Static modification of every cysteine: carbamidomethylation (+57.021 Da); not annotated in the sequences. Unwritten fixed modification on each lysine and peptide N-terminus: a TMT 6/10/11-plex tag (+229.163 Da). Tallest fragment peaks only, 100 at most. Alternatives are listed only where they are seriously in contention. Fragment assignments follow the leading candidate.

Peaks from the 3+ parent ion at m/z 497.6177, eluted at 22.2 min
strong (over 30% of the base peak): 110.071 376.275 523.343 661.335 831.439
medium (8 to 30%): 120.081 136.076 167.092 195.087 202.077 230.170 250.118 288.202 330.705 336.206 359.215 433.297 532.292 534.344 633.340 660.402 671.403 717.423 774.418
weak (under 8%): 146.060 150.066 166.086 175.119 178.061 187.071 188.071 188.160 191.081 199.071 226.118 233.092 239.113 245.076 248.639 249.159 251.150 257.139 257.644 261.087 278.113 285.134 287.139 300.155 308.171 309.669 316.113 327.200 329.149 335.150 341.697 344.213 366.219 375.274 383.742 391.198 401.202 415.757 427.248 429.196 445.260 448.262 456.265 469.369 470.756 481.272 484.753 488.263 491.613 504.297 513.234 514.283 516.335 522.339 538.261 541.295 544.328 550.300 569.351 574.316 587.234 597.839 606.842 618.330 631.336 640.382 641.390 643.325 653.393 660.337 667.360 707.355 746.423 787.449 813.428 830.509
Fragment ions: 376.28 (y1 +K), 523.34 (y2 +F), 660.40 (y3 +H), 330.71 (y3++), 717.42 (y4 +G), 359.22 (y4++), 830.51 (y5 +I), 415.76 (y5++), 574.32 (y8++ +TSE), 344.21 (b1 +N), 445.26 (b2 +T), 532.29 (b3 +S), 661.34 (b4 +E), 774.42 (b5 +I), 831.44 (b6 +G), 484.75 (b7++ +H), 427.25 (b2-H2O), 514.28 (b3-H2O), 643.33 (b4-H2O), 813.43 (b6-H2O), 504.30 (a3), 633.34 (a4), 746.42 (a5), 491.61 (precursor-H2O+++), 167.09 (internal-GH-CO), 195.09 (internal-GH), 257.14 (internal-HF-CO), 285.13 (internal-HF), 300.16 (internal-EIG), 308.17 (internal-IGH), 110.07 (H immonium), 120.08 (F immonium), 230.17 (intact tag)
Best match: NTSEIGHFK [high, 99%]
Chemical formula: C61[13C]8H109N15[15N]2O19
Monoisotopic mass: 1489.8295 Da
Intensity explained: 66%
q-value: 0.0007
Residues whose order the peaks leave open: none
Further peaks fit a co-eluting peptide: EPIAFDHDCR (3+), giving 175.12 (y1), 335.15 (y2), 456.27 (b2), 569.35 (b3), 587.23 (y4), 640.38 (b4), 787.45 (b5)

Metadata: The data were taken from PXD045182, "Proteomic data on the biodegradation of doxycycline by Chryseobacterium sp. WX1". The specimen is from Chryseobacterium sp. P567. Experimental condition: strain: WX1; material: cells; time: 24 h; medium: doxycycline degradation medium. Protease: trypsin. Acquisition: HCD on Orbitrap Exploris 480.